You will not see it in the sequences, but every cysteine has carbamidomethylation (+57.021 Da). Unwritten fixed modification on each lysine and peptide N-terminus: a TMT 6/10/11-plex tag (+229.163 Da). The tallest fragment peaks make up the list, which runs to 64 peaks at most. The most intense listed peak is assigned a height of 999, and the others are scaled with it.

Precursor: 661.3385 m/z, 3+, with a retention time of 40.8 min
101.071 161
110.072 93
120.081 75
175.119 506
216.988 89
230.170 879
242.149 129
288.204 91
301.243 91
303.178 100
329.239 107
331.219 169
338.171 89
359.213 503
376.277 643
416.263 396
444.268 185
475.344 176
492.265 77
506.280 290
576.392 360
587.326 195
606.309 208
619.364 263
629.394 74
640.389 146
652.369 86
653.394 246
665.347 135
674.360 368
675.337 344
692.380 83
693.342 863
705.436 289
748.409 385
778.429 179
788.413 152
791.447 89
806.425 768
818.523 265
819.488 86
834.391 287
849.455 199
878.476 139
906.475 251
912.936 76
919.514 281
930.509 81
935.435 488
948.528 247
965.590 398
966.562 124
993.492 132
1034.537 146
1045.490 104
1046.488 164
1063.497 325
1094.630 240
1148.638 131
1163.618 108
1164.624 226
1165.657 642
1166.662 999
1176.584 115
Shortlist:
#1 DFNSIIQTCSGNIQR [0.99]
PTMs: only the fixed ones | Elemental formula: C80[13C]4H137N24[15N]O28S | Calculated monoisotopic mass: 1980.9890 Da | Share of listed intensity explained: 43% | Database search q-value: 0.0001 | Source protein: Syntaxin-12 (Stx12, G3V7P1) | Organism: Rattus norvegicus | Precursor neutral mass: 1980.994 Da | Order not fixed by the main ion series: D1-F2, G11-N12
Peak assignments:
m/z 101.071: immonium Q
m/z 120.081: immonium F
m/z 175.119: y1
m/z 230.170: intact tag
m/z 303.178: y2
m/z 416.263: y3
m/z 492.265: b2
m/z 587.326: y5
m/z 606.309: b3
m/z 665.347: a4
m/z 674.360: y6
m/z 675.337: b4-18
m/z 693.342: b4
m/z 778.429: a5
m/z 788.413: b5-18
m/z 806.425: b5
m/z 834.391: y7
m/z 919.514: b6
m/z 935.435: y8
m/z 1045.490: y9-18
m/z 1063.497: y9
m/z 1176.584: y10

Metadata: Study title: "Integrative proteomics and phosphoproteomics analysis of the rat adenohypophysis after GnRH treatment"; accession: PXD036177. Sample: Rattus norvegicus. The enzyme used for digestion was trypsin. Fragmentation: HCD; instrument: Q Exactive HF.